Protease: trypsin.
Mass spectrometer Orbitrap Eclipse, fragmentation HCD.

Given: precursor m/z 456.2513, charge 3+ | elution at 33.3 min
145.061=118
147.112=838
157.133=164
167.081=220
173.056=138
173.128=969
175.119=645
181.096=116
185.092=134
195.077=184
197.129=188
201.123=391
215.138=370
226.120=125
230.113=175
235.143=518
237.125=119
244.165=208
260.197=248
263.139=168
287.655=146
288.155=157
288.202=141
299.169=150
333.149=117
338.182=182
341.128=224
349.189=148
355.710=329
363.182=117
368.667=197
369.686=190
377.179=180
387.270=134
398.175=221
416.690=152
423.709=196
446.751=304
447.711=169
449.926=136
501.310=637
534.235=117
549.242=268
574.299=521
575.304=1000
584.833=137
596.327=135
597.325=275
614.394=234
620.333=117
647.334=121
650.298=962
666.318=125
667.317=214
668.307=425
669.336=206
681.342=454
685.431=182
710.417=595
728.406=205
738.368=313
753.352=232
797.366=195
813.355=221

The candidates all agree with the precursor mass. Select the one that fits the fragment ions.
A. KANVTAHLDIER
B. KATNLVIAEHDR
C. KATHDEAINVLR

Which one? C, KATHDEAINVLR. Matched b and y ions per candidate: 1 for A, 1 for B and 8 for C.

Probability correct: 0.99
Ion assignments: y1 = 175.119; y2 = 288.202; AIN internal = 299.169; b6-NH3^2 = 333.149; b7-NH3^2 = 368.667; b7^2 = 377.179; y3 = 387.270; y4 = 501.310; y10-H2O^2 = 575.304; y5 = 614.394; y6 = 685.431; b7 = 753.352